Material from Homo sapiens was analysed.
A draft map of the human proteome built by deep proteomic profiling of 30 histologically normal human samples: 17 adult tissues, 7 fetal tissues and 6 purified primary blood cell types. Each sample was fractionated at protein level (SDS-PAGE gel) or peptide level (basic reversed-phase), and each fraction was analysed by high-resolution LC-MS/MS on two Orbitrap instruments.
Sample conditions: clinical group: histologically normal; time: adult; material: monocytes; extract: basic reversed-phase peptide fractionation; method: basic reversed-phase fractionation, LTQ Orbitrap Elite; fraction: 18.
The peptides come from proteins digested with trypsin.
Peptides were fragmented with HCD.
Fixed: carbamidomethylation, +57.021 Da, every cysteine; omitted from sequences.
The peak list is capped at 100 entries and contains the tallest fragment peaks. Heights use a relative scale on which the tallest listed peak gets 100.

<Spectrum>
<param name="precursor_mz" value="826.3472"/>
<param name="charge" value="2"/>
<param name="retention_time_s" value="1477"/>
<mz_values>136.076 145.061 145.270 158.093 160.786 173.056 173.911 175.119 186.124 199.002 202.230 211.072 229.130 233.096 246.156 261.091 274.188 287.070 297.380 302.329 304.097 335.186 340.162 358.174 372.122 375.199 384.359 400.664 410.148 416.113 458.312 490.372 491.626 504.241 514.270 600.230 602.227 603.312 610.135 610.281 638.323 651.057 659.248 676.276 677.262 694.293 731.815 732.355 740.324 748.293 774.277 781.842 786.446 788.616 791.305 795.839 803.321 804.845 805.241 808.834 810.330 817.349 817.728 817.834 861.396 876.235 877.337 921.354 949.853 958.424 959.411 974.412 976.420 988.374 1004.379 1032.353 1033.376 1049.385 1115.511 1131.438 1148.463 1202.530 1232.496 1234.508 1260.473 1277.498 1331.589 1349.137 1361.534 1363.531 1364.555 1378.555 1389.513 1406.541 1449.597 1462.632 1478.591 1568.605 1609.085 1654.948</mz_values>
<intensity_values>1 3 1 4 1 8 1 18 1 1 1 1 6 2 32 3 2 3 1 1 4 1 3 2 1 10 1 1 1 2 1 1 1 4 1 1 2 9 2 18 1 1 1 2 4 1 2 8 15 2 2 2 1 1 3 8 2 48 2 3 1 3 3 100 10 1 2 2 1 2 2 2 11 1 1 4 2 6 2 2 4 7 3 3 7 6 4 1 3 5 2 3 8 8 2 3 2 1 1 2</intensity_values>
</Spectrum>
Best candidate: (carb)-EMESRDEEVEEAR
Probability: 99%
PTMs: carbamylation on the N-terminus
Elemental formula: C63H102N20O30S
Monoisotopic mass: 1650.6791 Da
Mass error: +0.4 ppm
Matched intensity: 66%
Cleavages seen: 11 of 12
Stretches of unproven order: S4-R5
Labelled peaks: 175.119 = y1, 246.156 = y2, 375.199 = y3, 504.241 = y4, 603.312 = y5, 732.355 = y6, 861.396 = y7, 976.420 = y8, 610.281 = y10++, 740.324 = y12++, 173.056 = b1, 304.097 = b2, 676.276 = b5, 791.305 = b6, 1049.385 = b8, 1148.463 = b9, 1277.498 = b10, 1406.541 = b11, 158.093 = y1-NH3, 229.130 = y2-NH3, 358.174 = y3-NH3, 1202.530 = y10-NH3, 731.815 = y12-NH3++, 659.248 = b5-NH3, 774.277 = b6-NH3, 1032.353 = b8-NH3, 1131.438 = b9-NH3, 1260.473 = b10-NH3, 1389.513 = b11-NH3, 145.061 = a1, 817.349 = p-H2O++, 817.834 = p-NH3++, 233.096 = int(ME-CO), 261.091 = int(ME)